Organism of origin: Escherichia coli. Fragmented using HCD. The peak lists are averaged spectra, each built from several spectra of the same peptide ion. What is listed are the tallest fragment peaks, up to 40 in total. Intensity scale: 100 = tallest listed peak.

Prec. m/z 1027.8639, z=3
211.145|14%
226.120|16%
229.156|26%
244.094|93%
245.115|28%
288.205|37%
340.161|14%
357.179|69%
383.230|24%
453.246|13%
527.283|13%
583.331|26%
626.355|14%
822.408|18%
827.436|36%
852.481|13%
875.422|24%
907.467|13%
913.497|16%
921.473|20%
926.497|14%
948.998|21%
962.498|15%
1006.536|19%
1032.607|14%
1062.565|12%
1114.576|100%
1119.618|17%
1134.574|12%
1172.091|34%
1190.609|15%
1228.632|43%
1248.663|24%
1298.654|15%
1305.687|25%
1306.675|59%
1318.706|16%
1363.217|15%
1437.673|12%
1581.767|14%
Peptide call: DQLLGVIDPEQAENQIKEVEATLMELR, good, 90%
PTMs: none; Bonds covered: 11 of 26; Protein: Macrolide export protein MacA (macA, P75830); Taxon: Escherichia coli; Order not shown by the fragments: D1-Q2, P9-I16, E18-V19, E20-E25, L26-R27
Fragment assignments:
| m/z | ion |
|---|---|
| 288.205 | y2 |
| 962.498 | y8 |
| 1190.609 | y10 |
| 1318.706 | y11 |
| 1114.576 | y19^2 |
| 1172.091 | y20^2 |
| 1228.632 | y21^2 |
| 1306.675 | y23^2 |
| 1363.217 | y24^2 |
| 244.094 | b2 |
| 357.179 | b3 |
| 527.283 | b5 |
| 626.355 | b6 |
| 453.246 | b4-NH3 |
| 1062.565 | b10-H2O |